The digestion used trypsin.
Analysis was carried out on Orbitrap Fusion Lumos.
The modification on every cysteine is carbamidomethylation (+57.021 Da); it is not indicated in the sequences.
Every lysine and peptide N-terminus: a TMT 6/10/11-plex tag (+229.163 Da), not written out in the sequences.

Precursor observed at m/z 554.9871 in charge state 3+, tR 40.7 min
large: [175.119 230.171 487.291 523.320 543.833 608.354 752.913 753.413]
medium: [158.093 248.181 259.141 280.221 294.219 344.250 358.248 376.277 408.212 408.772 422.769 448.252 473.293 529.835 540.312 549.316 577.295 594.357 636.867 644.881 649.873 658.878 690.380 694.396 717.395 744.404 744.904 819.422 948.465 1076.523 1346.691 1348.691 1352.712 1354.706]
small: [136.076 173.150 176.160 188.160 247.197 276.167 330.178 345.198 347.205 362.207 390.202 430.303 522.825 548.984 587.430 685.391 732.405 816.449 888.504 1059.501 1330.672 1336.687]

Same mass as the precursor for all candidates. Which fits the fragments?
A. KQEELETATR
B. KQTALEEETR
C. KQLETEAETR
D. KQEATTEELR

The answer is A. Matched b and y ion counts: 18 for A, 9 for B, 10 for C and 8 for D.

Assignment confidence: confident, 99%
Fragment ions: [(175.119, "y1"), (276.167, "y2"), (347.205, "y3"), (448.252, "y4"), (577.295, "y5"), (690.380, "y6"), (819.422, "y7"), (948.465, "y8"), (1076.523, "y9"), (587.430, "b1"), (294.219, "b1^2+"), (358.248, "b2^2+"), (422.769, "b3^2+"), (487.291, "b4^2+"), (543.833, "b5^2+"), (608.354, "b6^2+"), (658.878, "b7^2+"), (694.396, "b8^2+"), (158.093, "y1-17"), (259.141, "y2-17"), (330.178, "y3-17"), (1059.501, "y9-17"), (649.873, "b7-18^2+"), (685.391, "b8-18^2+"), (548.984, "precursor-18^3+"), (549.316, "precursor-17^3+"), (230.171, "intact tag")]